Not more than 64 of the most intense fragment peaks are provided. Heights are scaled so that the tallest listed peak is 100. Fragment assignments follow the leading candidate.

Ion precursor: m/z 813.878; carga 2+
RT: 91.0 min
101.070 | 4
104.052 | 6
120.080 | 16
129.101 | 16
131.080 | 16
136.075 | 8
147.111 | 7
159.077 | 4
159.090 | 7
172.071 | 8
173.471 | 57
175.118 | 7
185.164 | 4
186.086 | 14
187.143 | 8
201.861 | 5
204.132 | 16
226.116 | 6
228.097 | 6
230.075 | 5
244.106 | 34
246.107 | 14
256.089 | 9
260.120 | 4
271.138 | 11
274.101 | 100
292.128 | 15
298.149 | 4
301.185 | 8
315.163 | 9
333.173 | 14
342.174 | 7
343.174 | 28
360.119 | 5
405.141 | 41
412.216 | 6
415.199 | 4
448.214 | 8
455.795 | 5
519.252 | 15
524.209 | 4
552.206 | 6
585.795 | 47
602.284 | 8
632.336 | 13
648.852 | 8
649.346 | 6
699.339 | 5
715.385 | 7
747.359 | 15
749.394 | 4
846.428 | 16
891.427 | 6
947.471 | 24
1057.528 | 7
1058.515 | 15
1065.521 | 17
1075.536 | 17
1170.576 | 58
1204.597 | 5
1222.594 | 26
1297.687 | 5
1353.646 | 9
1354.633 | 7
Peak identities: 147.111 is y1 +K | 204.132 is y2 +G | 333.173 is y3 +E | 519.252 is y4 +W | 632.336 is y5 +L | 747.359 is y6 +D | 846.428 is y7 +V | 947.471 is y8 +T | 1075.536 is y9 +Q | 1222.594 is y10 +F | 1353.646 is y11 +M | 159.077 is b1 +[Carbamidomethyl]-T | 274.101 is b2 +D | 405.141 is b3 +M | 552.206 is b4 +F | 129.101 is y1-H2O | 315.163 is y3-H2O | 415.199 is y7-NH3++ | 1057.528 is y9-H2O | 1058.515 is y9-NH3 | 1204.597 is y10-H2O | 256.089 is b2-H2O | 131.080 is a1 | 246.107 is a2 | 524.209 is a4 | 101.070 is immonium Q | 104.052 is immonium M | 120.080 is immonium F | 159.090 is immonium W
Match: [Carbamidomethyl]-TDMFQTVDLWEGK [good, 85%]
Modifications: carbamidomethylation on the N-terminus; Calculated mass: 1625.7396 Da; Share of listed intensity explained: 51%; Backbone bonds with an ion: 12 of 12; Order not shown by the fragments: none

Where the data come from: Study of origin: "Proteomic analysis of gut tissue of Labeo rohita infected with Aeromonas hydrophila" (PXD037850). Species: Labeo rohita. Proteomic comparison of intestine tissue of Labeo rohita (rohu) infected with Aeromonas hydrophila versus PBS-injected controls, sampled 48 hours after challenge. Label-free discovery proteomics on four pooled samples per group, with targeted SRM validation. Recorded for this sample: material: intestine tissue; treatment: vehicle (PBS injection); time: 48 hours post infection. Protease used: trypsin. These are HCD spectra acquired on Orbitrap Fusion.